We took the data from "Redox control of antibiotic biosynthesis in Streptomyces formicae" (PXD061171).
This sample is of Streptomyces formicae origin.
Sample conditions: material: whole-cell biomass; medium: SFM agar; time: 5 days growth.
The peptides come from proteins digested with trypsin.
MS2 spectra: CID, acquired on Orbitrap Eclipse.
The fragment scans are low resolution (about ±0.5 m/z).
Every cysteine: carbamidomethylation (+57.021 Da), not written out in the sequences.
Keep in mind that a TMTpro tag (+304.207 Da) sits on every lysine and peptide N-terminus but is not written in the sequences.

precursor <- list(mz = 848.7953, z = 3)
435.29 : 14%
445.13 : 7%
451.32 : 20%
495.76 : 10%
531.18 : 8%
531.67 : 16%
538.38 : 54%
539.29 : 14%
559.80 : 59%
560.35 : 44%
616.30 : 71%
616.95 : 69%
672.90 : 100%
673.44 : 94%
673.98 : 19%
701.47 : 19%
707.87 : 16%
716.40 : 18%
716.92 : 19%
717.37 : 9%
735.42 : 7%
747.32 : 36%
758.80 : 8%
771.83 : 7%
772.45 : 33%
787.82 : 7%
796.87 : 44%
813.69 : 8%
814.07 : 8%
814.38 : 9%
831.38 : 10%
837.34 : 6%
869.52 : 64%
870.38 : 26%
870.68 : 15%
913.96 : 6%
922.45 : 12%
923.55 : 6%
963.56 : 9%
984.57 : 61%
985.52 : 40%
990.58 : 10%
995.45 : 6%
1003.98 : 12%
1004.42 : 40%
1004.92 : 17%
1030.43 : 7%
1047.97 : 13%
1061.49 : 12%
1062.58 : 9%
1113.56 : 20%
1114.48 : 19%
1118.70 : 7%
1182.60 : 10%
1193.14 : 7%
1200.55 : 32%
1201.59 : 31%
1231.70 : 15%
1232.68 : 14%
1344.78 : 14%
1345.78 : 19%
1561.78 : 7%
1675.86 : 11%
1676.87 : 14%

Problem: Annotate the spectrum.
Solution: y5 2+ at 435.29, y1 at 451.32, b7 2+ at 495.76, y2 at 538.38, y2 isotope at 539.29, b9 2+ at 559.80, b10 2+ at 616.30, b11 2+ at 672.90, y3 at 701.47, b12-H2O 2+ or b12-NH3 2+ at 707.87, b12 2+ at 716.40, b13-H2O 2+ at 771.83, y4 at 772.45, y13 2+ at 813.69, y5 at 869.52, y5 isotope at 870.38, b16 2+ at 922.45, y6 at 984.57, y6 isotope at 985.52, b7 at 990.58, b17 2+ at 1004.42, b8 at 1061.49, b8 isotope at 1062.58, y7 at 1113.56, b9 at 1118.70, y8-H2O at 1182.60, y8 at 1200.55, b10 at 1231.70, b11 at 1344.78, b14 at 1675.86, b14 isotope at 1676.87

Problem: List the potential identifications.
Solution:
* ELATEAAAGLISEDPAYSK [99%]

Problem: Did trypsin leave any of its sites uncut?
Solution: No site was missed.

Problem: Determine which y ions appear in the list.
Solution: y1, y2, y3, y4, y5, y6, y7, y8 and y13.

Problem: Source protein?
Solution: Ribonucleoside-diphosphate reductase (KY5_5351c, A0A291QF80), residues 65 to 83.